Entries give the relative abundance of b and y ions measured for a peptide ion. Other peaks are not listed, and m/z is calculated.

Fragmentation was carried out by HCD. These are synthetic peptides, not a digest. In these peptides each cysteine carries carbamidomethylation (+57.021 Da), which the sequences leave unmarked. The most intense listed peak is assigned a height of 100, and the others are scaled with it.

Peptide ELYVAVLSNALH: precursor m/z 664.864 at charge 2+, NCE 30
156.077 32 y(1)
243.134 68 b(2)
269.161 17 y(2)
340.198 9 y(3)
406.197 51 b(3)
454.241 14 y(4)
505.266 10 b(4)
541.273 48 y(5)
543.801 1 y(10)++
576.303 15 b(5)
654.357 58 y(6)
675.371 6 b(6)
753.425 51 y(7)
824.462 100 y(8)
923.531 33 y(9)
1086.594 18 y(10)

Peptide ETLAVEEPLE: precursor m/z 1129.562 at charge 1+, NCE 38
148.060 20 y(1)
231.098 73 b(2)
261.145 82 y(2)
344.182 100 b(3)
358.197 86 y(3)
415.219 66 b(4)
514.287 14 b(5)
643.330 2 b(6)

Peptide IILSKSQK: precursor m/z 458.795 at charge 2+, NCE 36
147.113 21 y(1)
227.175 39 b(2)
275.171 9 y(2)
345.711 3 y(6)++
362.203 44 y(3)
402.253 7 y(7)++
490.298 19 y(4)
577.330 53 y(5)
690.414 100 y(6)
803.499 18 y(7)

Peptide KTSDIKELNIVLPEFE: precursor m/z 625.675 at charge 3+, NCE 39
148.060 100 y(1)
230.150 5 b(2)
295.129 72 y(2)
317.182 1 b(3)
432.209 12 b(4)
458.261 3 b(8)++
515.282 8 b(9)++
521.224 9 y(4)
545.293 20 b(5)
571.824 23 b(10)++
621.359 9 b(11)++
673.388 5 b(6)
677.901 3 b(12)++
802.430 5 b(7)
915.515 8 b(8)
1029.557 8 b(9)
1142.642 8 b(10)
1241.710 5 b(11)
1354.794 2 b(12)